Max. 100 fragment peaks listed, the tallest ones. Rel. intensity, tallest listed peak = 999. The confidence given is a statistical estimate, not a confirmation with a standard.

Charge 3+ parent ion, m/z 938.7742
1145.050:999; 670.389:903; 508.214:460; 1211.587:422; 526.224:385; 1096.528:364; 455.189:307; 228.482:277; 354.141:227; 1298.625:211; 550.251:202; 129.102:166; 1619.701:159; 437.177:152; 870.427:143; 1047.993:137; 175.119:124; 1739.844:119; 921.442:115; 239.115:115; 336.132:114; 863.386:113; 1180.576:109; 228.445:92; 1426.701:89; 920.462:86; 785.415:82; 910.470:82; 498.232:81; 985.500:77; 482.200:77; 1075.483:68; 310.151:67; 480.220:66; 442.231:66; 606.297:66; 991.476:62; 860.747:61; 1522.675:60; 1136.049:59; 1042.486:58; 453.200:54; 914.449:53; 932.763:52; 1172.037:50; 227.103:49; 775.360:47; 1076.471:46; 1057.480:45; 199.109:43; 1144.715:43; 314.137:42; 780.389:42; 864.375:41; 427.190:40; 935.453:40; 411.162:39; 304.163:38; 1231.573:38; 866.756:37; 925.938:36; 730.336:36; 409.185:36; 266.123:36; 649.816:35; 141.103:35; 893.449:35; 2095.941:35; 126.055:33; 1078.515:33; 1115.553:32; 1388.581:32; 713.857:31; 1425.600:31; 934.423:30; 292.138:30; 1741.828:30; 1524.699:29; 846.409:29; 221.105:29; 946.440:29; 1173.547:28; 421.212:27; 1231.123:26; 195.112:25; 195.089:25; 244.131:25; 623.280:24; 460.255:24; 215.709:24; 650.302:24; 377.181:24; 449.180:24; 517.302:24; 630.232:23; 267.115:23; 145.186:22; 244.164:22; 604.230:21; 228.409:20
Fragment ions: y1 175.119, internal PP 195.112, internal PT 199.109, internal HT-H2O 221.105, internal PE 227.103, internal HT 239.115, internal DK 244.131, y2 304.163, internal HTA 310.151, internal PTD 314.137, b3-H2O 336.132, b3 354.141, internal PPPE 421.212, b4-H2O 437.177, internal PTDK 442.231, internal PPEE 453.200, b4 455.189, y4 460.255, a5 498.232, b5-H2O 508.214, b5 526.224, internal PPPEE 550.251, y11^2 606.297, b6 623.280, y12^2 649.816, y6 670.389, y13^2 713.857, y7 785.415, y24^3 866.756, y16^2 870.427, y8 914.449, y17-H2O^2 925.938, precursor-H2O^3 932.763, b9 946.440, y9 985.500, y19^2 1047.993, b10 1075.483, y20^2 1096.528, y21-H2O^2 1136.049, y21^2 1145.050, y22-NH3^2 1172.037, y22^2 1180.576, y11 1211.587, y12 1298.625, b13 1388.581, y13 1426.701, y14-NH3 1524.699, y16 1739.844
Rank 1: SEHTAPPPEEPTDKSPEAEDPLGVER, probability 99%
Molecular formula: C119H184N32O47; Mass error: +0.6 ppm; Explained intensity: 72%; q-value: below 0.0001; Species: Homo sapiens; Observed mass: 2813.301 Da

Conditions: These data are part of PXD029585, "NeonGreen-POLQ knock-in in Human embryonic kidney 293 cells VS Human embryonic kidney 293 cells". Sample origin: Homo sapiens. Sample details: strain: HEK-293T; material: nuclear extract; extract: mNeonGreen-Trap immunoprecipitation. Protein digestion was performed with trypsin. For these measurements the instrument was Orbitrap Exploris 480 and fragmentation was done by HCD.